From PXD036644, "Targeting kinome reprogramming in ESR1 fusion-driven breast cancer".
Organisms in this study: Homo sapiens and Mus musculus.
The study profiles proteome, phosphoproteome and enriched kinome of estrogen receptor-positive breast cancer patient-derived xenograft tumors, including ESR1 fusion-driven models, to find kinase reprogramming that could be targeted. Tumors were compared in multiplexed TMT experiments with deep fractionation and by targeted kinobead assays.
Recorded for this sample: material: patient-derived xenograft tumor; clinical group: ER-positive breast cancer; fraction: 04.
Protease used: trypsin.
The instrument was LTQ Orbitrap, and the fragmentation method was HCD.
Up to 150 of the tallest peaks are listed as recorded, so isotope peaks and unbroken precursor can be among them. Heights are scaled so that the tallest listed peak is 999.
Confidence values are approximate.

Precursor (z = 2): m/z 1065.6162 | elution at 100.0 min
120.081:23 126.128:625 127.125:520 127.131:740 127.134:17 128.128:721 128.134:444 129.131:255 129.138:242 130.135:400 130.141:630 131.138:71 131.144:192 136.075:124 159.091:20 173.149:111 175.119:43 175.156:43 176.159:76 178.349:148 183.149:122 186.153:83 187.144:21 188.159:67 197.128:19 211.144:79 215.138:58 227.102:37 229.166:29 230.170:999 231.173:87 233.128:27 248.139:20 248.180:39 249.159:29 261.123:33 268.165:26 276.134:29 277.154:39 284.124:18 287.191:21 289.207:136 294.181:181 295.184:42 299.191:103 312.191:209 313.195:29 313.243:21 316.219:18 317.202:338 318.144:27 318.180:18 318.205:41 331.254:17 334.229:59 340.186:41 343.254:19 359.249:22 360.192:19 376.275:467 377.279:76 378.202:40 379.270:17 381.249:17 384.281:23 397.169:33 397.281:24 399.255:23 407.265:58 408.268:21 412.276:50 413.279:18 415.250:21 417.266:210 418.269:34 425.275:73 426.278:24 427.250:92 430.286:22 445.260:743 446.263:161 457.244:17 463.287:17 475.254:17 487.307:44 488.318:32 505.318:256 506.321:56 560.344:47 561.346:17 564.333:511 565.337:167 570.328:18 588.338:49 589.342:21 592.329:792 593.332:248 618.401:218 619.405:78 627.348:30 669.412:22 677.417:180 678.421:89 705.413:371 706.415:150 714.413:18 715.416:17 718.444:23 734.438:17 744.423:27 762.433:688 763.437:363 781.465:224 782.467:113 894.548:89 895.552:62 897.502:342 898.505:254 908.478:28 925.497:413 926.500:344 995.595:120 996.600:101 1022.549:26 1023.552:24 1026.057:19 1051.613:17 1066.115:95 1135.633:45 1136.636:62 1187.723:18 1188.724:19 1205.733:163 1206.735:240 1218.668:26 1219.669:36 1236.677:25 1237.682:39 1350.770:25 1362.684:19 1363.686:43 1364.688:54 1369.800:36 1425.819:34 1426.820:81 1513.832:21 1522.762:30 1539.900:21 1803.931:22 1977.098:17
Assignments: y1 (376.28) | y2 (505.32) | y3 (618.40) | y4 (781.47) | y5 (894.55) | y6 (995.60) | y8 (1205.73) | y10 (1425.82) | b1 (317.20) | b2 (445.26) | b3 (592.33) | b4 (705.41) | b5 (762.43) | b6 (925.50) | b7 (1022.55) | b8 (1135.63) | b9 (1236.68) | y1-NH3 (359.25) | y2-H2O (487.31) | y8-H2O (1187.72) | b2-H2O (427.25) | b5-H2O (744.42) | b6-NH3 (908.48) | b9-H2O (1218.67) | a1 (289.21) | a2 (417.27) | a3 (564.33) | a4 (677.42) | a5 (734.44) | a6 (897.50) | PI-CO internal (183.15) | IT-CO internal (187.14) | IT-H2O internal (197.13) | PI internal (211.14) | IT internal (215.14) | YP-CO internal (233.13) | QF-CO internal (248.14) | LY-CO internal (249.16) | YP internal (261.12) | QF internal (276.13) | LY internal (277.15) | PIT-H2O internal (294.18) | PIT internal (312.19) | GYP internal (318.14) | FIG internal (318.18) | TLY-H2O internal (360.19) | TLY internal (378.20) | PITL internal (425.28) | YPIT internal (475.25) | PITLY internal (588.34) | imm(F) (120.08) | imm(Y) (136.08) | intact tag (230.17) | reporter ion (126.13) | reporter ion (127.13) | reporter ion (127.13) | reporter ion (127.13) | reporter ion (128.13) | reporter ion (128.13) | reporter ion (129.13) | reporter ion (129.14) | reporter ion (130.14) | reporter ion (130.14) | reporter ion (131.14) | reporter ion (131.14) | intact tag+i (231.17) | PIT-H2O internal+i (295.18) | PIT internal+i (313.20) | b1+i (318.21) | y1+i (377.28) | a2+i (418.27) | PITL internal+i (426.28) | b2+i (446.26) | y2+i (506.32) | a3+i (565.34) | PITLY internal+i (589.34) | b3+i (593.33) | y3+i (619.41) | a4+i (678.42) | b4+i (706.42) | b5+i (763.44) | y4+i (782.47) | y5+i (895.55) | a6+i (898.51) | b6+i (926.50) | y6+i (996.60) | b7+i (1023.55) | b8+i (1136.64) | y8-H2O+i (1188.72) | y8+i (1206.74) | b9-H2O+i (1219.67)
Candidate peptides:
- [TMT6plex]-SQFIGYPITLYLEK[TMT6plex], probability 50%
- [TMT6plex]-SQFLGYPITLYLEK[TMT6plex], probability 50%
Measured neutral mass: 2129.218 Da